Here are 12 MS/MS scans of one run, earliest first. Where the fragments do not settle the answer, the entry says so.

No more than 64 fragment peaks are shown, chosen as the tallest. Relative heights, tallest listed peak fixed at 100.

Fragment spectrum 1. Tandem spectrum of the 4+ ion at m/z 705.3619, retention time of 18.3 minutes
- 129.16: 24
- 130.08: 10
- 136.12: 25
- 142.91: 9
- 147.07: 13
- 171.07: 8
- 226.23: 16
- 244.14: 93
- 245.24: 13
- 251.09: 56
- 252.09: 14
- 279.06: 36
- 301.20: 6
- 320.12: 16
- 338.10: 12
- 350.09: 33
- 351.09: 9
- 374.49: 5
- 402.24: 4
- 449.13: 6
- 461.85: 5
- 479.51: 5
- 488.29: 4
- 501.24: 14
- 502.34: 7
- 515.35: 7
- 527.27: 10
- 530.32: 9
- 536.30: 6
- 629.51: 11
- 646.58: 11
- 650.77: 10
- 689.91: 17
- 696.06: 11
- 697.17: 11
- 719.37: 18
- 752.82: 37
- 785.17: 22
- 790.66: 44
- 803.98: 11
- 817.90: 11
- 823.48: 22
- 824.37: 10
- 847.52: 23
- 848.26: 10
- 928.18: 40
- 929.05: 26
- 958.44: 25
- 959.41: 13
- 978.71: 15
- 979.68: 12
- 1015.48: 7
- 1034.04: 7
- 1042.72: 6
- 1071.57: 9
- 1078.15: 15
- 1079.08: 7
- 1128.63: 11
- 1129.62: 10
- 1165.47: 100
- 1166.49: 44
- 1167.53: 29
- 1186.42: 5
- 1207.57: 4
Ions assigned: {"251.09": "a2", "790.66": "y21 3+", "928.18": "y16 2+", "752.82": "y20 3+", "279.06": "b2", "350.09": "b3", "136.12": "immonium Y", "129.16": "y1-H2O", "823.48": "y22 3+", "719.37": "y19 3+", "978.71": "y17 2+", "1078.15": "y19 2+", "501.24": "y5", "147.07": "y1", "629.51": "y6 or y11 2+", "1128.63": "y20 2+", "351.09": "b3 M+1", "1015.48": "y9", "449.13": "b4", "1042.72": "y18 2+", "1207.57": "b21 2+"}
Suggested sequence: DYAVLTAQTPQKEDQNEEKKPGLSK as its M+1 isotope (confidence 99%)
Intensity explained: 39%

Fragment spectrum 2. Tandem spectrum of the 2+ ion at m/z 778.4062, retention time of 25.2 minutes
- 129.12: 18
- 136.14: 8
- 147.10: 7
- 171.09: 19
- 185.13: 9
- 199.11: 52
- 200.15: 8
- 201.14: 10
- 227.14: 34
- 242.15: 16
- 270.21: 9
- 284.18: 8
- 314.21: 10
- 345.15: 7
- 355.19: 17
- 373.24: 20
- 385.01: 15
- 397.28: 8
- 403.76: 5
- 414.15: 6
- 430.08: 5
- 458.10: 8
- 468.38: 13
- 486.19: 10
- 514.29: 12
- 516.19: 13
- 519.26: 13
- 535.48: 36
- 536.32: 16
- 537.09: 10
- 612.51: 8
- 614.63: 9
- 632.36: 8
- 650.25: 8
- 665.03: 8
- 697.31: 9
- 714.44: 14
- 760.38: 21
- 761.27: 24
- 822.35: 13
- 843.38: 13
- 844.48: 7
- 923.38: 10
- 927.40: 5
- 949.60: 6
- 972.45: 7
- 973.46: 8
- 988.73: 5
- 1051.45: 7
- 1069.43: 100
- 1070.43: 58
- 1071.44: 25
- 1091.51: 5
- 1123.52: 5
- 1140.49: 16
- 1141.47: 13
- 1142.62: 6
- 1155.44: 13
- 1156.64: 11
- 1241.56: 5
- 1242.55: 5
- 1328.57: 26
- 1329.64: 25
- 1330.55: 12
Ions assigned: {"1069.43": "y9", "1070.43": "y9 M+1", "199.11": "a2", "535.48": "y9 2+", "227.14": "b2", "1328.57": "y12", "1329.64": "y12 M+1", "129.12": "y1-H2O", "1140.49": "y10", "843.38": "y7", "1141.47": "y10 M+1", "514.29": "y4", "314.21": "b3", "486.19": "b5", "665.03": "y12 2+", "397.28": "b4-H2O", "972.45": "y8", "1051.45": "y9-H2O", "147.10": "y1", "844.48": "y7 M+1", "1241.56": "y11", "1123.52": "y10-NH3", "1242.55": "y11 M+1"}
Suggested sequence: ILSTAPESELEHTK as its M+1 isotope (confidence 95%)
Intensity explained: 51%

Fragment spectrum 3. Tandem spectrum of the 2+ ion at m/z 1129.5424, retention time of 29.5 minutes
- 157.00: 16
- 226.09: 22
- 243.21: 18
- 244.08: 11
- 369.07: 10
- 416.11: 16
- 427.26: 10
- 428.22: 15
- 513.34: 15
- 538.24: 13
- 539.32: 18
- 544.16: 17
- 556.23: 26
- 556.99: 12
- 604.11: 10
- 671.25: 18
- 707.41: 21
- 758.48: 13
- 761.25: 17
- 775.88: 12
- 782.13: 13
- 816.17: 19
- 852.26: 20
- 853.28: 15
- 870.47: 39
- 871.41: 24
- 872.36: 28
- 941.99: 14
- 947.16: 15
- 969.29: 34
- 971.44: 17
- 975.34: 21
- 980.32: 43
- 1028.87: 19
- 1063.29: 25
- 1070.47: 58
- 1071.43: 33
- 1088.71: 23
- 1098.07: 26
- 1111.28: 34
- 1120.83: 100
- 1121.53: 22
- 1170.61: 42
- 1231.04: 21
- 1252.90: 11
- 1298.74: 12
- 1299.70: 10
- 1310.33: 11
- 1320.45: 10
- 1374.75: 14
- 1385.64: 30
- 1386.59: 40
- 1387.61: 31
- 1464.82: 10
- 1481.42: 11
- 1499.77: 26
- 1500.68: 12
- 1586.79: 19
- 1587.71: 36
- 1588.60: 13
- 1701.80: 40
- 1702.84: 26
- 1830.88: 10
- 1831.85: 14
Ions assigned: {"1120.83": "precursor-NH3 2+", "1070.47": "y9", "980.32": "y17 2+", "1701.80": "y15", "870.47": "y7", "969.29": "y8", "1071.43": "y9 M+1", "1385.64": "y12", "872.36": "b8", "556.23": "b5", "1702.84": "y15 M+1", "1499.77": "y13", "871.41": "y7 M+1", "707.41": "y6", "1586.79": "y14", "671.25": "b6", "539.32": "b5-NH3", "544.16": "y5", "416.11": "y4", "157.00": "a2 or y1-H2O", "758.48": "b7", "538.24": "b5-H2O", "775.88": "b14 2+", "1298.74": "y11", "1500.68": "y13 M+1", "427.26": "b4", "1299.70": "y11 M+1", "1830.88": "y16"}
Suggested sequence: ALNKEDSNSEVTVYYQSGPR as its M+1 isotope (confidence 99%)
Intensity explained: 52%
Organism: Xenopus laevis

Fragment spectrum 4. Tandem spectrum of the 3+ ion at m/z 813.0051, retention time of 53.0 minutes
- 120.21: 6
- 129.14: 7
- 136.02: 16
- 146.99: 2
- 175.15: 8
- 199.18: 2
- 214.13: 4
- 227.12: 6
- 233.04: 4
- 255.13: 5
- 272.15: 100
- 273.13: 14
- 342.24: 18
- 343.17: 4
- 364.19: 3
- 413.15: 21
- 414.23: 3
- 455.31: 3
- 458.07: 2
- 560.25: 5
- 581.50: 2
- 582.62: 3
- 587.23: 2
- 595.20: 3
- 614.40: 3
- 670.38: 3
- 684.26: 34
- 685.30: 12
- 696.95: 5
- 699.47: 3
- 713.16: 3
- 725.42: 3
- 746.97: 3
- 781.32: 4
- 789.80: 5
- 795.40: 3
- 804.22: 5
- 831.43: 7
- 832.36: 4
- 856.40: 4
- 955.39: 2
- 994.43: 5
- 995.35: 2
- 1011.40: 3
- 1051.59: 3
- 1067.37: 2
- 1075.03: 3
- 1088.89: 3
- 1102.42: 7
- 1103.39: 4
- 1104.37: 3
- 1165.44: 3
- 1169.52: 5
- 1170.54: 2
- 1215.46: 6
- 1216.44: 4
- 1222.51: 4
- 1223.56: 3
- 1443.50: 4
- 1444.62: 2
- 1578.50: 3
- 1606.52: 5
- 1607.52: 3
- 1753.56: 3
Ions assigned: nothing assigned
Suggested sequence: no confident match

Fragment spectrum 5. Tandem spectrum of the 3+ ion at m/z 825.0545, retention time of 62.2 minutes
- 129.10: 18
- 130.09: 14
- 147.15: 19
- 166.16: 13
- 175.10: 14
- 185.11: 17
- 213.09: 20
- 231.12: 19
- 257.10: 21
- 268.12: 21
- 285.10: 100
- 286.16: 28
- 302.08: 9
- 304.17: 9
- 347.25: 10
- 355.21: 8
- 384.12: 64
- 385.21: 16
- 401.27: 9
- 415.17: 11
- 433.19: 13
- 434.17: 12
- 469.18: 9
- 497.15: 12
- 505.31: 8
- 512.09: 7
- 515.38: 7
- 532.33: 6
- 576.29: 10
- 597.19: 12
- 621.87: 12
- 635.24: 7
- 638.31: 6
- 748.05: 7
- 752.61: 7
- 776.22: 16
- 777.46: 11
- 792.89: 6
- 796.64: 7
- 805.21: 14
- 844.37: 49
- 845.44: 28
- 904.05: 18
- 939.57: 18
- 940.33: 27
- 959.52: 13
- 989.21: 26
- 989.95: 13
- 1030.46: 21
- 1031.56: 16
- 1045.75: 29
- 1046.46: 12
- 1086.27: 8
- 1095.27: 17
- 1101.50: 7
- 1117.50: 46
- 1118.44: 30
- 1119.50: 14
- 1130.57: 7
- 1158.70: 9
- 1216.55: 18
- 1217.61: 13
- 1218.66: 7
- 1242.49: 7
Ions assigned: {"285.10": "b2", "384.12": "b3", "1045.75": "y20 2+", "940.33": "b17-H2O 2+", "989.21": "y19 2+ or y9", "257.10": "a2", "147.15": "y1", "939.57": "y18 2+", "904.05": "y17 2+", "129.10": "y1-H2O", "1095.27": "y21 2+", "385.21": "b3 M+1", "1046.46": "y10", "497.15": "b4", "347.25": "y3", "576.29": "y6", "505.31": "y5", "796.64": "y15 2+"}
Suggested sequence: FHVIVAE[Dehydrated]CAPFCQGHEM[Oxidation]AASLSK (confidence 45%); alternatively FHVIVAECAPFCQGHE[Dehydrated]M[Oxidation]AASLSK (confidence 15%)

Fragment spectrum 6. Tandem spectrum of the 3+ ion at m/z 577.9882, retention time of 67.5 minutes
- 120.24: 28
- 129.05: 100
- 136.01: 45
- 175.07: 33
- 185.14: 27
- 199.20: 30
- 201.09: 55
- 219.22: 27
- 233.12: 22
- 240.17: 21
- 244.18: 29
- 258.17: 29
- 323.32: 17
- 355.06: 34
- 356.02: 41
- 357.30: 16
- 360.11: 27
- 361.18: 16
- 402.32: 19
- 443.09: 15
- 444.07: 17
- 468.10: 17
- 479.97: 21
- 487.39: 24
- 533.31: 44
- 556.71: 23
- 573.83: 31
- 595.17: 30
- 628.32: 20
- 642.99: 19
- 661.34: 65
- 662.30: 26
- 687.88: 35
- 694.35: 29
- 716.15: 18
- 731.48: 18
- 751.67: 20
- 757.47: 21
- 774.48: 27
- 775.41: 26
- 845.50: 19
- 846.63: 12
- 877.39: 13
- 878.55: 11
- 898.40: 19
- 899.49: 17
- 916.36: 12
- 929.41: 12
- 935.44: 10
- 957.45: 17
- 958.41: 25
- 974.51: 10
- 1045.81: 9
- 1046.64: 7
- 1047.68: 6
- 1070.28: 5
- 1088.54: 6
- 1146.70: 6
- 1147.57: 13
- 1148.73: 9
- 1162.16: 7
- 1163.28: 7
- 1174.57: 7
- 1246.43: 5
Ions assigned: {"661.34": "y5", "201.09": "a2", "533.31": "y4", "687.88": "y12 2+", "175.07": "y1", "573.83": "y10 2+", "774.48": "y6", "662.30": "y5 M+1", "757.47": "b7", "845.50": "y7", "402.32": "y3", "444.07": "b8 2+", "957.45": "b9", "357.30": "b3", "846.63": "y7 M+1", "974.51": "y8", "1146.70": "y10"}
Suggested sequence: DLKEVTAEALQMVKR as its M+1 isotope (confidence 99%)
Intensity explained: 32%
Organism: Xenopus laevis

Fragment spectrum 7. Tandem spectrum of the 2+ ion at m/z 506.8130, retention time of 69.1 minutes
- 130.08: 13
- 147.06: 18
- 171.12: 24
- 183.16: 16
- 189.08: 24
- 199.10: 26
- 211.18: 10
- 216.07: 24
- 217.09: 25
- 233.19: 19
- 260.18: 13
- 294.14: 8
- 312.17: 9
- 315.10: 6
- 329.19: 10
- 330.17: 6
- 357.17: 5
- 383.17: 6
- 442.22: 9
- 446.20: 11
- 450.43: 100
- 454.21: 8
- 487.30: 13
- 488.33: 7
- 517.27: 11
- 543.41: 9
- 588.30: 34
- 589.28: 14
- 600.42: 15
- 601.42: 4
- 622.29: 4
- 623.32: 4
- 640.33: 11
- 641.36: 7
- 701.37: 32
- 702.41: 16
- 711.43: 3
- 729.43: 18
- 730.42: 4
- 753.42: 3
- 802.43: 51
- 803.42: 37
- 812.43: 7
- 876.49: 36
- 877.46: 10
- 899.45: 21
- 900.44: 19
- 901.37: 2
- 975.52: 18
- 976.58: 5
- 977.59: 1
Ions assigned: {"450.43": "y8 2+", "802.43": "y7", "588.30": "y5", "701.37": "y6", "899.45": "y8", "147.06": "y1", "702.41": "y6 M+1", "183.16": "a2", "589.28": "y5 M+1", "130.08": "y1-NH3", "260.18": "y2", "517.27": "y4", "446.20": "y3", "211.18": "b2", "312.17": "b3", "294.14": "b3-H2O", "753.42": "b7"}
Suggested sequence: IPTIAAWIK (confidence 99%)
Intensity explained: 47%

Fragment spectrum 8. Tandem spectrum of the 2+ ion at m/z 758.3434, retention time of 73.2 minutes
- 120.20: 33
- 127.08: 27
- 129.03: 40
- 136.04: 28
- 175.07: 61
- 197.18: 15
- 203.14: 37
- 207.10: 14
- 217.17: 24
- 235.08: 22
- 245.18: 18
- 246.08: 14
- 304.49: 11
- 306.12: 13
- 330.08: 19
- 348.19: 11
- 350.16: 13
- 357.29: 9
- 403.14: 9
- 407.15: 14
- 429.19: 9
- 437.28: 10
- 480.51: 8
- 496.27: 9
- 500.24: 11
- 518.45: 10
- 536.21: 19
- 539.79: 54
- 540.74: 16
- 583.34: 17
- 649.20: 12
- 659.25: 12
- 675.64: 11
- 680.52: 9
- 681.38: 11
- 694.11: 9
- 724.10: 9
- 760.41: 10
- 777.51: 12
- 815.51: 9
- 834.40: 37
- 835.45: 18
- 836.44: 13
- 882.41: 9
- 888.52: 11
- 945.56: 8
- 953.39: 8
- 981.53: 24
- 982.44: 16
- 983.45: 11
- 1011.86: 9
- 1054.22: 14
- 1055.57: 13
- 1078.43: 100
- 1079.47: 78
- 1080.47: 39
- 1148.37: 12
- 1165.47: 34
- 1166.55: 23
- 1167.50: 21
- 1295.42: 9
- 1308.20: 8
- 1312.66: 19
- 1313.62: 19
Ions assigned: {"1078.43": "y9", "1079.47": "y9 M+1", "175.07": "y1 or a2", "539.79": "y9 2+", "834.40": "y7", "203.14": "b2", "1165.47": "y10", "120.20": "immonium F", "981.53": "y8", "1166.55": "y10 M+1", "1312.66": "y11", "536.21": "y4", "1313.62": "y11 M+1", "835.45": "y7 M+1", "583.34": "y10 2+", "982.44": "y8 M+1", "407.15": "y3", "350.16": "b3", "777.51": "y6", "649.20": "y5", "681.38": "b6", "437.28": "b4", "760.41": "y6-NH3"}
Suggested sequence: AMFSPFGQIEECR as its M+1 isotope (confidence 99%)
Intensity explained: 53%

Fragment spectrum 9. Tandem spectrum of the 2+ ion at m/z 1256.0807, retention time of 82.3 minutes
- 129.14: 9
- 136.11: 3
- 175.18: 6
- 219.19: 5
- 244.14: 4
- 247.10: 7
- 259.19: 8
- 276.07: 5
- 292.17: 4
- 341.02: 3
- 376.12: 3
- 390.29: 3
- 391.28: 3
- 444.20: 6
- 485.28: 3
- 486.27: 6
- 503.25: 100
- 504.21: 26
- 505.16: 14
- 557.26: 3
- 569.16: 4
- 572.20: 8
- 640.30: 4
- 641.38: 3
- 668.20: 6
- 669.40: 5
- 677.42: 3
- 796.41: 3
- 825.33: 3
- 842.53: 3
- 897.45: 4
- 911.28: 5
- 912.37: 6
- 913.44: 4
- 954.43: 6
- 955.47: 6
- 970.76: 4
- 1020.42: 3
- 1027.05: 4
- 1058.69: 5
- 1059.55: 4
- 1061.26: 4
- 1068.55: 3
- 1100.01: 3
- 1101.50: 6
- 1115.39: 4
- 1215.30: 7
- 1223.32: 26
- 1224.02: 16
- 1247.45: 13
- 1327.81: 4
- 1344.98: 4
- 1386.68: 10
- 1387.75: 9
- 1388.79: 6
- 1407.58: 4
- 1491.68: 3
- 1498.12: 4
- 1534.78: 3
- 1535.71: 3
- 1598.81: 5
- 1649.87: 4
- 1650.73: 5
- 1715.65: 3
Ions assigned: {"503.25": "y4", "504.21": "y4 M+1", "505.16": "b4", "247.10": "b2", "175.18": "y1", "668.20": "b5", "486.27": "y4-NH3", "911.28": "b7", "276.07": "y2", "219.19": "a2", "640.30": "a5", "1115.39": "b9", "1020.42": "y9", "1715.65": "y15", "390.29": "y3", "1068.55": "y18 2+", "376.12": "b3", "136.11": "immonium Y", "796.41": "b6", "485.28": "y4-H2O", "1491.68": "b12"}
Suggested sequence: VFEEYKDFGTQFGPVEC[Dioxidation]LNTR (confidence 80%)

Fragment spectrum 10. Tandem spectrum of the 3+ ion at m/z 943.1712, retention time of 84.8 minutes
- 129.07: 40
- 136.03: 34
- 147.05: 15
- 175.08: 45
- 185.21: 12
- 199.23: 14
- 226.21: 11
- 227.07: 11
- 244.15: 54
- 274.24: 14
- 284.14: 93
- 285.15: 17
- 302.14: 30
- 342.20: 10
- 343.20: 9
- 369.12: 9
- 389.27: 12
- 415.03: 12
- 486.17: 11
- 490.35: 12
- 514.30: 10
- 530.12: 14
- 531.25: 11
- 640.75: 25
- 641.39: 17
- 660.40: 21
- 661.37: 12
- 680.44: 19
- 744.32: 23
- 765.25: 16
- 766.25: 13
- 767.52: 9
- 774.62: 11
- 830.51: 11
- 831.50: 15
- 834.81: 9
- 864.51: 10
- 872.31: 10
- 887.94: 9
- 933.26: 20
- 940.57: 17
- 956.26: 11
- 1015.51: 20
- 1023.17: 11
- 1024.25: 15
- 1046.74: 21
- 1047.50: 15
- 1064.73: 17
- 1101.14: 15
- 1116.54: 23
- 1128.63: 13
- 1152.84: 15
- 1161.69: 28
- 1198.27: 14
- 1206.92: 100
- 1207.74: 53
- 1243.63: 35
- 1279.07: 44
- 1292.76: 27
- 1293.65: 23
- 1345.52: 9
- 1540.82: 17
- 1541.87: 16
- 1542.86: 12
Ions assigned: {"1206.92": "y24 2+", "284.14": "b3-H2O", "129.07": "y1-H2O", "302.14": "b3", "1116.54": "y12", "660.40": "y7", "1015.51": "y11", "1540.82": "y16", "940.57": "y10-H2O", "1541.87": "y16 M+1", "147.05": "y1", "274.24": "a3", "490.35": "y5", "661.37": "y7 M+1", "830.51": "y9", "834.81": "y17 2+"}
Suggested sequence: STLLPDAMDVDKPTLITGQGLGISAGQK as its M+1 isotope (confidence 90%)
Intensity explained: 34%

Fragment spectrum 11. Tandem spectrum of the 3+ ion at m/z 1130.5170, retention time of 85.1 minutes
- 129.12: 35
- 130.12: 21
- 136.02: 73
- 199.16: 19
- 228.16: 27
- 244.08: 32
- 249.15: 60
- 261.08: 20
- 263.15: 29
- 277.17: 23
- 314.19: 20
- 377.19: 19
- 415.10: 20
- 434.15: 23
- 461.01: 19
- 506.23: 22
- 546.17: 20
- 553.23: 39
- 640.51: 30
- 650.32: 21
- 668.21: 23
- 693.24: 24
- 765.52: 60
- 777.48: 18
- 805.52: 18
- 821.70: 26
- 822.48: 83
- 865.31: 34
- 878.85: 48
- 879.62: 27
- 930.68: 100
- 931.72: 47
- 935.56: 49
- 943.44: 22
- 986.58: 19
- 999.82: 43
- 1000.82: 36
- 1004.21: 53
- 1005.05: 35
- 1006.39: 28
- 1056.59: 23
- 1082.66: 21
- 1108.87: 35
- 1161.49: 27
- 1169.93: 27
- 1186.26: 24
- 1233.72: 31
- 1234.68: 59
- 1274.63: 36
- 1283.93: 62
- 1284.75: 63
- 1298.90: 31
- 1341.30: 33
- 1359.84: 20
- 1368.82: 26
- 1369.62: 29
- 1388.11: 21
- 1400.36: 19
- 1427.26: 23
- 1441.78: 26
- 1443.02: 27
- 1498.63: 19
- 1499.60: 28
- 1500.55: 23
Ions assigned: {"930.68": "y17 2+", "136.02": "immonium Y", "1283.93": "y23 2+", "249.15": "a2", "1004.21": "y18 2+", "553.23": "y4", "1499.60": "y27 2+", "1169.93": "y21 2+", "1441.78": "y13", "1368.82": "y25 2+", "693.24": "b6-NH3", "668.21": "y5", "277.17": "b2", "506.23": "b4", "650.32": "y5-H2O", "1359.84": "y25-H2O 2+", "1498.63": "y14", "805.52": "b7-H2O"}
Suggested sequence: YLNDFGIVEESDFPYTGSGSPCTLKDSYQR as its M+1 isotope (confidence 90%)
Intensity explained: 32%
Organism: Xenopus laevis

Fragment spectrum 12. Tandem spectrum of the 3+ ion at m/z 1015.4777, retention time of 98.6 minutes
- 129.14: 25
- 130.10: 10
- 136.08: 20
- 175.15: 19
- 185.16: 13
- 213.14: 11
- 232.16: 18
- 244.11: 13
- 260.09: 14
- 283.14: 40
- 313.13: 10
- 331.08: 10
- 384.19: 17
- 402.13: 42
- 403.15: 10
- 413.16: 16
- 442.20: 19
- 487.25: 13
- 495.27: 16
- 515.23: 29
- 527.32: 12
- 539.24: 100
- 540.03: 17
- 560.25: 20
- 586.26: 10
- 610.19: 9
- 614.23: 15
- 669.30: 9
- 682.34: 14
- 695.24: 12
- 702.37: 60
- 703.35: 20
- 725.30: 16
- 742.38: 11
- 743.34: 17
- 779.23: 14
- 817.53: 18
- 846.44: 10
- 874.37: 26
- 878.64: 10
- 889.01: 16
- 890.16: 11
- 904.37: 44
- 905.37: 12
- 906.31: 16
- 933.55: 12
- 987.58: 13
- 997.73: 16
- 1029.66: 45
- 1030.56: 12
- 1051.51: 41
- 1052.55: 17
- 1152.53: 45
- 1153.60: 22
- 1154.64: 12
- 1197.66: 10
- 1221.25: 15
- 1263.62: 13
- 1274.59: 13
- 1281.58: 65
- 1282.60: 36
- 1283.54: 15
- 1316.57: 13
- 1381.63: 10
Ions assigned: {"539.24": "y5", "1281.58": "y11", "702.37": "y6", "1029.66": "y18 2+", "1152.53": "y10", "904.37": "y8", "402.13": "b5", "1051.51": "y9", "1282.60": "y11 M+1", "515.23": "b6", "874.37": "b9", "1153.60": "y10 M+1", "136.08": "immonium Y", "703.35": "y6 M+1", "175.15": "y1", "442.20": "y4", "232.16": "y2", "817.53": "y7", "384.19": "b5-H2O", "1052.55": "y9 M+1", "743.34": "b8", "725.30": "b8-H2O", "997.73": "b19 2+", "614.23": "b7", "260.09": "b3", "487.25": "a6", "1263.62": "y11-H2O", "987.58": "b10", "905.37": "y8 M+1", "586.26": "a7", "403.15": "b5 M+1", "331.08": "b4", "313.13": "b4-H2O"}
Suggested sequence: SGDAAIVEMIPGKPM[Oxidation]C[Trioxidation]VETFSDYPPLGR (confidence 65%)

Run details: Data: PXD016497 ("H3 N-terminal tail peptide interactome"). Species sampled: Xenopus laevis. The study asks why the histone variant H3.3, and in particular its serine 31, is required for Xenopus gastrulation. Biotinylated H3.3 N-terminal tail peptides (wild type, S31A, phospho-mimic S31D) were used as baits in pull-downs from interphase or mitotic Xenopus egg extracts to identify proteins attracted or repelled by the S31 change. Sample details: material: egg extract; extract: biotinylated H3.3 N-terminal tail peptide pull-down, streptavidin beads. Protein cleavage by trypsin. The mass spectrometer used was Orbitrap Fusion, with HCD as the fragmentation method. Fragment masses are of low resolution, good to about 0.5 m/z.